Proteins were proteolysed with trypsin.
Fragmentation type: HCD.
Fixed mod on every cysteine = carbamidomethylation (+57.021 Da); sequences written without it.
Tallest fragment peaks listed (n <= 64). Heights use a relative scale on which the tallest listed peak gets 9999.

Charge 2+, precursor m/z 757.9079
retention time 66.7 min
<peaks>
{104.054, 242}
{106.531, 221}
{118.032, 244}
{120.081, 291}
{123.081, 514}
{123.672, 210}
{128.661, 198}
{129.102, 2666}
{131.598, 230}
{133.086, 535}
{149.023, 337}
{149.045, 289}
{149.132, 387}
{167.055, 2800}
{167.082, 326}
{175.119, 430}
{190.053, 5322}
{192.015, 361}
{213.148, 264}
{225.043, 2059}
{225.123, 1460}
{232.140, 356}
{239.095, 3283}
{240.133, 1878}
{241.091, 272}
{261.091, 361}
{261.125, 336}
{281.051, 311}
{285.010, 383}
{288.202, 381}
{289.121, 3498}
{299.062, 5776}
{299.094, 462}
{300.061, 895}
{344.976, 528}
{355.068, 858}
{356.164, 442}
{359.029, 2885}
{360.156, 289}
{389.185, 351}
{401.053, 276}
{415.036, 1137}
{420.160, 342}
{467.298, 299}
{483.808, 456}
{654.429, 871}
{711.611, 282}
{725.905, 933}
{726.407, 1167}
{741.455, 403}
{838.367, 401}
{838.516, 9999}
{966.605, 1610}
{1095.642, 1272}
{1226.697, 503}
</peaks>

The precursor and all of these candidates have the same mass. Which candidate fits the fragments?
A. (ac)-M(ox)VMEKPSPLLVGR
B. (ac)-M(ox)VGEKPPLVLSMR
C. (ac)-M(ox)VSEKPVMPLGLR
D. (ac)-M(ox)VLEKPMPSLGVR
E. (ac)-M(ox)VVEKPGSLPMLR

(ac)-M(ox)VMEKPSPLLVGR, candidate A. A count of matched b and y ions gives 12 for A, 4 for B, 5 for C, 4 for D and 5 for E.

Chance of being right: 99%
Identified fragments:
104.054 → immonium M
175.119 → y1
190.053 → b1
225.123 → b2-64
232.140 → y2
261.091 → internal-ME
261.125 → a2
289.121 → b2
356.164 → b3-64
360.156 → internal-VME
389.185 → internal-MEK
420.160 → b3
483.808 → y9^2+
654.429 → y6
725.905 → precursor-64^2+
726.407 → precursor-64^2+ 13C
741.455 → y7
838.516 → y8
966.605 → y9
1095.642 → y10
1226.697 → y11